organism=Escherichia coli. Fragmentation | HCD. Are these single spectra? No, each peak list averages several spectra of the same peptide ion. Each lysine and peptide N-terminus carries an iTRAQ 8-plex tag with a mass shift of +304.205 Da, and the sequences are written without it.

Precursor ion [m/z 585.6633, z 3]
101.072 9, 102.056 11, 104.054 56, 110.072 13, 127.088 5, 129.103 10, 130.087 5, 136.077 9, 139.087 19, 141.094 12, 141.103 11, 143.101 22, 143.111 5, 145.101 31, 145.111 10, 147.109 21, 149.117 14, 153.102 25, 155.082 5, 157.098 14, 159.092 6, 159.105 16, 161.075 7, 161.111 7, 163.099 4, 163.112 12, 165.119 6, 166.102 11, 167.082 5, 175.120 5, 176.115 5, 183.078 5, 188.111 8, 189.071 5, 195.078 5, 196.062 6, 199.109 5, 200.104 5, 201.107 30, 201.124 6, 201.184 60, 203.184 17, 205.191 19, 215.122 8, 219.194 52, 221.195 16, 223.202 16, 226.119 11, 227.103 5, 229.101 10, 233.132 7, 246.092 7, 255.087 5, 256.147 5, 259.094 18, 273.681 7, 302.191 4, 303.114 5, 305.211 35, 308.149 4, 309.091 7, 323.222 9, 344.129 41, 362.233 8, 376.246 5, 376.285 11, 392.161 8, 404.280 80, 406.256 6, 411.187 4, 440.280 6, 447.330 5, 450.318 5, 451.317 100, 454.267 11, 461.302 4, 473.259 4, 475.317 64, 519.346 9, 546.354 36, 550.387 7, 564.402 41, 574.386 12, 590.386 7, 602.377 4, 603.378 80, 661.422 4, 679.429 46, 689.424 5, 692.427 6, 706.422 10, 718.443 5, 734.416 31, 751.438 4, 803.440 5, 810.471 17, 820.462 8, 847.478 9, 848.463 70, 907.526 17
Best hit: VAAGMNPMDLK (firm)
Mods: only the fixed ones
Chemical formula: C62[13C]14H131N19[15N]2O21S2
Bond coverage: 10 of 10
Source protein: Chaperonin GroEL (groEL, P0A6F5)
Residues: 107-117
Organism: Escherichia coli
Assigned peaks: 451.317 y1, 564.402 y2, 679.429 y3, 810.471 y4, 907.526 y5, 454.267 y5²⁺, 404.280 b1, 475.317 b2, 546.354 b3, 603.378 b4, 734.416 b5, 848.463 b6, 661.422 y3-H2O, 376.285 a1, 706.422 a5, 820.462 a6, 161.075 internal GM-CO, 189.071 internal GM, 200.104 internal AAG, 201.107 internal PM-CO, 229.101 internal PM, 246.092 internal MN, 303.114 internal GMN, 344.129 internal PMD, 104.054 imm(M), 305.211 whole tag